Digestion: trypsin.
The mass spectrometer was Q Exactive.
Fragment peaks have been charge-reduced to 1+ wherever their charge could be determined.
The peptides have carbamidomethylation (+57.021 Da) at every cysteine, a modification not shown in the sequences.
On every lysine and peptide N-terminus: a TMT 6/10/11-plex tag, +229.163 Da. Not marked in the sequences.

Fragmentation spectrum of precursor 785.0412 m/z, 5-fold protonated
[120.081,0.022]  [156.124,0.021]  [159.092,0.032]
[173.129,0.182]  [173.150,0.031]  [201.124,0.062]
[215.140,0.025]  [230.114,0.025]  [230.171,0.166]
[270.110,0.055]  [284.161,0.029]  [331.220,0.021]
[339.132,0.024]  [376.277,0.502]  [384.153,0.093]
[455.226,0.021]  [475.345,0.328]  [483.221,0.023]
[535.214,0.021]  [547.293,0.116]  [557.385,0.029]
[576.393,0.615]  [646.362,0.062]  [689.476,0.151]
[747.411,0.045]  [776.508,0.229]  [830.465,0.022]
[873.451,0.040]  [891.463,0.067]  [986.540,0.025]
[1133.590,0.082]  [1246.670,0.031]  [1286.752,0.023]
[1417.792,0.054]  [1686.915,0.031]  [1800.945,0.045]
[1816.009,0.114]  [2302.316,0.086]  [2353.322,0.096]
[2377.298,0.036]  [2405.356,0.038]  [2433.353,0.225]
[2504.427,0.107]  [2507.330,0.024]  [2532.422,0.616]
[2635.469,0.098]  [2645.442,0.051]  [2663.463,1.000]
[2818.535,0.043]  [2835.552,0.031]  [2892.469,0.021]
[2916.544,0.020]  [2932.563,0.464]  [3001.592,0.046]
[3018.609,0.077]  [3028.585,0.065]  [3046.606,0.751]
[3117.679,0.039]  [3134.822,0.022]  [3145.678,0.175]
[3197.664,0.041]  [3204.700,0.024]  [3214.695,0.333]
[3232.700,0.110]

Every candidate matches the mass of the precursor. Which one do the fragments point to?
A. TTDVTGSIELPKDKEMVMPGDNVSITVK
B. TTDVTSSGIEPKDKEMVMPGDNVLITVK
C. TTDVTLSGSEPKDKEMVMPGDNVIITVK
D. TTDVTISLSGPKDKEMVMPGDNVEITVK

Select A (TTDVTGSIELPKDKEMVMPGDNVSITVK). Ion matches (b and y): 21 for A, 9 for B, 9 for C and 9 for D.

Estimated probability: 99%
Identified fragments:
173.129	VT-CO internal
201.124	VT internal
215.140	IT internal
230.171	intact tag
270.110	PGD internal
331.220	b1
376.277	y1
384.153	PGDN internal
475.345	y2
483.221	PGDNV internal
547.293	b3
576.393	y3
646.362	b4
689.476	y4
747.411	b5
776.508	y5
873.451	b7-H2O
891.463	b7
986.540	b8-H2O
1133.590	b9
1246.670	b10
1816.009	b13
2302.316	b15
2405.356	a16
2433.353	b16
2504.427	a17
2532.422	b17
2635.469	a18
2645.442	b18-H2O
2663.463	b18
2932.563	b21
3018.609	a22
3028.585	b22-H2O
3046.606	b22
3117.679	a23
3145.678	b23
3204.700	a24
3214.695	b24-H2O
3232.700	b24